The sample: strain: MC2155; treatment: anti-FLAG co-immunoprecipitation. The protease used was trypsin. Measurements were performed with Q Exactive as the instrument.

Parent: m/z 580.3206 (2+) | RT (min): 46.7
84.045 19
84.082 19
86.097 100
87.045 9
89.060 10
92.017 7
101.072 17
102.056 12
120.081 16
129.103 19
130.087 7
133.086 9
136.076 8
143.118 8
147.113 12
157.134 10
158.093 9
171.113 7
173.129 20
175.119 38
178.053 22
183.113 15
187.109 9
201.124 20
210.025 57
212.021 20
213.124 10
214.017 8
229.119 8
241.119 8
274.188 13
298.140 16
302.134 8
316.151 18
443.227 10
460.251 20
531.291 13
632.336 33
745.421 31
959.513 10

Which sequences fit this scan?
1. LSDVLTAPSTR [99%]

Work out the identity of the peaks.
immonium L/I 86.10, y1-NH3 158.09, a2 173.13, y1 175.12, b2-H2O 183.11, b2 201.12, b3-H2O 298.14, int. SDV 302.13, b3 316.15, y4-NH3 443.23, y4 460.25, y5 531.29, y6 632.34, y7 745.42, y9 959.51

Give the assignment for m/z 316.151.
m/z 316.151 is identified as b3, representing the first 3 residues (LSD), charge 1+.

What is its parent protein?
DNA translocase FtsK (MSMEG_2690, A0QVT6), residues 535 to 545; the same sequence is also encoded elsewhere (other genes: 1).

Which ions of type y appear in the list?
y1, y4, y5, y6, y7 and y9.

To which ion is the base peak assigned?
m/z 86.097 corresponds to immonium L/I, i.e. the immonium ion of leucine or isoleucine.